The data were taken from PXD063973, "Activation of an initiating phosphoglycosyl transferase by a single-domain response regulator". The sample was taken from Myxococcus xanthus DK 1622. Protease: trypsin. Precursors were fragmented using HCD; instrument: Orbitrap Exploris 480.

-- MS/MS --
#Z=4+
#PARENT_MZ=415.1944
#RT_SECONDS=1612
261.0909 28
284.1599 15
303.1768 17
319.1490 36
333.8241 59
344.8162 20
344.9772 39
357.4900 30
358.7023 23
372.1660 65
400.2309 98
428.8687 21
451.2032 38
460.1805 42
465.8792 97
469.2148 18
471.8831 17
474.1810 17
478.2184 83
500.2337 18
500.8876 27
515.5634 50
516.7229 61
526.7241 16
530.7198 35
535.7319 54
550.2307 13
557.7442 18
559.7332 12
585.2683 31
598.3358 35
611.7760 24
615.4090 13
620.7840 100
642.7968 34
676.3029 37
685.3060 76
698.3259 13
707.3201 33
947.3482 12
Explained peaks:
303.1768  y2 +QR
400.2309  y3 +P
598.3358  y5 +PT
557.7442  y9^2+
642.7968  y11^2+ +AV
707.3201  y12^2+ +E
947.3482  b8
Top hit: LMEAVDSYIPTPQR, carrying a calcium ion in place of two protons (+37.947 Da) at an undetermined site
Chance of being right: 90%
Not ruled out: -
Neutral mass: 1656.748 Da